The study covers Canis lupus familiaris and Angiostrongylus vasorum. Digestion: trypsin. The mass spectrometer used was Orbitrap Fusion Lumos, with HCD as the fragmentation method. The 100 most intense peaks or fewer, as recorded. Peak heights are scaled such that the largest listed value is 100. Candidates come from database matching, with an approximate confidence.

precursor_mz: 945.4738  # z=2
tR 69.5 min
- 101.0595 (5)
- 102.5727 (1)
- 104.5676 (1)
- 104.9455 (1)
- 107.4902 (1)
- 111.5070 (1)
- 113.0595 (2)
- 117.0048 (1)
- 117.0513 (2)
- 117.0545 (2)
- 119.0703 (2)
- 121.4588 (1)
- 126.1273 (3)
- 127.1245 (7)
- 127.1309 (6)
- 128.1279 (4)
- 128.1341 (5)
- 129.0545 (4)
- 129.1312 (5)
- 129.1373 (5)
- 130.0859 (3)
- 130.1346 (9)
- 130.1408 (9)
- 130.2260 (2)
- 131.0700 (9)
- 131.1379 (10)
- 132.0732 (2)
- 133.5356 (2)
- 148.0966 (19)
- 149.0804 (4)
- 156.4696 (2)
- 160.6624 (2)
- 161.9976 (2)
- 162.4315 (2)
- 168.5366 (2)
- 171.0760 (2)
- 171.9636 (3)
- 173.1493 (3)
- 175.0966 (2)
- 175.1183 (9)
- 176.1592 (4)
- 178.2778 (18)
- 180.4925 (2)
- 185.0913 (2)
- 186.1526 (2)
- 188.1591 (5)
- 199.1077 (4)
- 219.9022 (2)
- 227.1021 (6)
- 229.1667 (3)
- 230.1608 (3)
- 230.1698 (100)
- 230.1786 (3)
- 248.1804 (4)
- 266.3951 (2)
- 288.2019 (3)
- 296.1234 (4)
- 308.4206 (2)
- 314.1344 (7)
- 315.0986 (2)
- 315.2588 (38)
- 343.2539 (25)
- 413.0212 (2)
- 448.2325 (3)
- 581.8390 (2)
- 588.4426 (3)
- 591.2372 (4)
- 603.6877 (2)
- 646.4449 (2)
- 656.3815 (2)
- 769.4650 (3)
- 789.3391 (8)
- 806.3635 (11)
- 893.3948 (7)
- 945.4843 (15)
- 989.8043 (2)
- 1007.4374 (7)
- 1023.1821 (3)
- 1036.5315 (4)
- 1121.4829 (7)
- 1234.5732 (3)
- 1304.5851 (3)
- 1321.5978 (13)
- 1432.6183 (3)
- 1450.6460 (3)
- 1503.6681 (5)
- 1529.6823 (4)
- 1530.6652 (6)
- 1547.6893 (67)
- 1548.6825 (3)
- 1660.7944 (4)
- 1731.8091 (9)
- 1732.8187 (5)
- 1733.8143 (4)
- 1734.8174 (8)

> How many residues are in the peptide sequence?
Peptide length = 14 residues.

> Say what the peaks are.
175.1183 [y(1)+ +R]; 288.2019 [y(2)+ +L]; 448.2325 [y(3)+ +C[Carbamidomethyl]]; 806.3635 [y(6)+ +PTC[Carbamidomethyl]]; 893.3948 [y(7)+ +S]; 1007.4374 [y(8)+ +N]; 1121.4829 [y(9)+ +N]; 1234.5732 [y(10)+ +L]; 1321.5978 [y(11)+ +S]; 1450.6460 [y(12)+ +E]; 1547.6893 [y(13)+ +P]; 343.2539 [b(1)+ +[TMT6plex]-I]; 656.3815 [b(4)+ +PES]; 769.4650 [b(5)+ +L]; 591.2372 [y(4)-NH3+]; 789.3391 [y(6)-NH3+]; 1432.6183 [y(12)-H2O+]; 1529.6823 [y(13)-H2O+]; 1530.6652 [y(13)-NH3+]; 315.2588 [a(1)+]; 185.0913 [SP internal]; 199.1077 [PT internal]; 227.1021 [PE internal]; 296.1234 [PES-H2O internal]; 314.1344 [PES internal]; 230.1698 [cleaved tag]; 126.1273 [reporter ion]; 127.1245 [reporter ion]; 127.1309 [reporter ion]; 128.1279 [reporter ion]; 128.1341 [reporter ion]; 129.1312 [reporter ion]; 129.1373 [reporter ion]; 130.1346 [reporter ion]; 130.1408 [reporter ion]; 131.1379 [reporter ion]; 1548.6825 [y(13)+ isotope]

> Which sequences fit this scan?
- [TMT6plex]-IPESLNNSPTC[Carbamidomethyl]C[Carbamidomethyl]LR | high